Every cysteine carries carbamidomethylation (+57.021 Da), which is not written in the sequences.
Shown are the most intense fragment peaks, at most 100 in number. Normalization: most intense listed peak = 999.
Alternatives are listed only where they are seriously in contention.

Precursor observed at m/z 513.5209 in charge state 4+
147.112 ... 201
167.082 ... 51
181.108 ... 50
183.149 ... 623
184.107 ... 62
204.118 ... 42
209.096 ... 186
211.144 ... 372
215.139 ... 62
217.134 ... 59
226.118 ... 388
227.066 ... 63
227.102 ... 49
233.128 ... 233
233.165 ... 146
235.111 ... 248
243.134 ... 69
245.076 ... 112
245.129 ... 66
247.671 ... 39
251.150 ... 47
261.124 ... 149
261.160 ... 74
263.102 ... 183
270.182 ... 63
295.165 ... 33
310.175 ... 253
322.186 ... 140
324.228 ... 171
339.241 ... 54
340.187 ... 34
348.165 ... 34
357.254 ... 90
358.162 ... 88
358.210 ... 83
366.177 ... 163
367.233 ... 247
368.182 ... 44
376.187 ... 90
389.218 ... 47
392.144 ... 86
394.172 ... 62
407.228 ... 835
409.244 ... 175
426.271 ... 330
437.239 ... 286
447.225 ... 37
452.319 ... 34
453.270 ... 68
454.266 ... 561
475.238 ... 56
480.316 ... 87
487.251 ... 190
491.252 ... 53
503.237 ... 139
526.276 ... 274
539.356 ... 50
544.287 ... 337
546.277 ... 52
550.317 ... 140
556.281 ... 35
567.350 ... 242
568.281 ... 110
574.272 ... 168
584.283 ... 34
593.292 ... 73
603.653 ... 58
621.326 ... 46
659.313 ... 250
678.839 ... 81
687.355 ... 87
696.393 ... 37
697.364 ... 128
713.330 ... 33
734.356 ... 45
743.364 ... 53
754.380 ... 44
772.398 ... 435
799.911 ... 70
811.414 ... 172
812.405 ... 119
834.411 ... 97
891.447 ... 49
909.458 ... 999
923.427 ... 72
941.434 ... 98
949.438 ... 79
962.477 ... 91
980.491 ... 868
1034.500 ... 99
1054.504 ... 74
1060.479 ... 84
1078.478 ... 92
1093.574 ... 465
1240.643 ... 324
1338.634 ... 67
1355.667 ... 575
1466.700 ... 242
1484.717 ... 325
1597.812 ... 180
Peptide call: DKPILEDFLAHIDHPYK, probability 0.99
Modified residues: none; Molecular formula: C96H143N23O27; Theoretical neutral mass: 2050.0524 Da; Precursor error: +1.0 ppm; Matched intensity: 76%; Cleavages seen: 13 of 16; From protein: Uncharacterized protein (SMACR_03336, A0A8S8ZG01); Location: 1585-1601; Precursor neutral mass: 2050.054 Da; Order taken from the database: D1-I4
Explained peaks:
* 909.458 = y7+
* 980.491 = y8+
* 407.228 = y3+
* 183.149 = int. PI-CO
* 1355.667 = y11+
* 454.266 = b4+
* 1093.574 = y9+
* 772.398 = y6+
* 226.118 = b2-H2O+
* 211.144 = int. PI
* 544.287 = y4+
* 426.271 = a4+
* 1484.717 = y12+
* 1240.643 = y10+
* 437.239 = b4-NH3+
* 526.276 = y4-H2O+
* 310.175 = y2+
* 659.313 = y5+
* 1466.700 = y12-H2O+
* 567.350 = b5+
* 233.128 = int. PY-CO
* 147.112 = y1+
* 263.102 = int. DF
* 1597.812 = y13+
* 811.414 = b7+
* 324.228 = int. PIL
* 366.177 = int. HID
* 261.124 = int. PY
* 233.165 = int. FL-CO
* 322.186 = int. LAH
* 550.317 = b5-NH3+
* 503.237 = int. HIDH
* 245.076 = int. ED
* 962.477 = y8-H2O+
* 376.187 = int. DFL
* 358.162 = int. LED
* 392.144 = int. EDF
* 261.160 = int. FL
* 243.134 = int. LE
* 453.270 = int. PILE
* 1338.634 = y11-NH3+
* 227.066 = int. ED-H2O
* 215.139 = int. LE-CO
* 339.241 = int. KPI
* 539.356 = a5+
* 227.102 = b2-NH3+
* 891.447 = y7-H2O+
* 251.150 = int. HI
* 389.218 = y3-H2O+
* 734.356 = y12-NH3++
* 204.118 = y3++
* 447.225 = int. DFLA
* 696.393 = b6+
* 340.187 = b6-NH3++
* 452.319 = int. KPIL

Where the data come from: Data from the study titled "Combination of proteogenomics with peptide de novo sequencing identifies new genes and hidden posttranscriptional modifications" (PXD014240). The specimen is from Sordaria macrospora. Sample conditions: strain: R19027 (wild type); genotype: wild type; genome: PRJNA391581; material: mycelium; time: 7 days; medium: BMM liquid medium; method: trypsin digestion, pH 8. The digestion used trypsin.